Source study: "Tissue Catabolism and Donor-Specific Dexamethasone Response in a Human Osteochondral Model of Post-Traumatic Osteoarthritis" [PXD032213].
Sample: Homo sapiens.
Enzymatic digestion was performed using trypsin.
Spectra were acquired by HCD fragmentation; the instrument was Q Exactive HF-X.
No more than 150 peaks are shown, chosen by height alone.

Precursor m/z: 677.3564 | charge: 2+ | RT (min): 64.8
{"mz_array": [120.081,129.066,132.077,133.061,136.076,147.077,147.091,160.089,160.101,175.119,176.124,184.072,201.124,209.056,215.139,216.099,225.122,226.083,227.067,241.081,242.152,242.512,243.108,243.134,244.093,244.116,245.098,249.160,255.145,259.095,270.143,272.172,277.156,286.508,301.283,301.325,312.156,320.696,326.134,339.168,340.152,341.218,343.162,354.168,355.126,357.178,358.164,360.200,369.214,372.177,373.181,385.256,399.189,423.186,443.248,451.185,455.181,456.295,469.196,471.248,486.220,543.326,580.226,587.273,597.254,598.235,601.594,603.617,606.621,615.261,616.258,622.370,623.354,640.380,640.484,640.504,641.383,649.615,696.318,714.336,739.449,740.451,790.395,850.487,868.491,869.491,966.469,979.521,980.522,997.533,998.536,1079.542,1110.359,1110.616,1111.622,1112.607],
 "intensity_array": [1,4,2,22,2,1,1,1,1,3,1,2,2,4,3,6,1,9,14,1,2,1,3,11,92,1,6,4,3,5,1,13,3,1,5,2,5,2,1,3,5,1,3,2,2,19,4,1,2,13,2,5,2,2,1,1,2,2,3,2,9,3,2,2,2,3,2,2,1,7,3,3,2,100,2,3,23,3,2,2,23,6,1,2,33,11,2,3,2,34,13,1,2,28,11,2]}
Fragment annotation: 739.449 = y6; 868.491 = y7 +E; 997.533 = y8 +E; 357.178 = b3 +QVE; 486.220 = b4 +E; 615.261 = b5 +E; 1079.542 = b9; 850.487 = y7-H2O; 979.521 = y8-H2O; 339.168 = b3-H2O; 340.152 = b3-NH3; 469.196 = b4-NH3; 597.254 = b5-H2O; 598.235 = b5-NH3; 587.273 = a5; 354.168 = internal EEL-H2O; 358.164 = internal VEE; 372.177 = internal EEL; 373.181 = internal EEL isotope; 740.451 = y6 isotope; 869.491 = y7 isotope; 980.522 = y8-H2O isotope; 998.536 = y8 isotope
Call: QVEEELTHLQK
Reliability: near certain
Mods: none; Molecular formula: C58H96N16O21; Calculated mass: 1352.6936 Da; Precursor mass error: +3.4 ppm; Bonds covered: 4 of 10; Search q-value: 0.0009; Protein match: Isoform 2 of Tropomyosin alpha-4 chain (TPM4, P67936-2); Taxon: Homo sapiens; Neutral mass: 1352.698 Da; Stretches of unproven order: Q1-E3, L6-L9, Q10-K11
Further peaks fit a co-eluting peptide: NQLEEVPSALPR/2 at m/z 676.86, with 175.119 = y1; 243.108 = b2; 272.172 = y2; 385.256 = y3; 456.295 = y4; 543.326 = y5; 640.380 = y6; 1110.616 = y10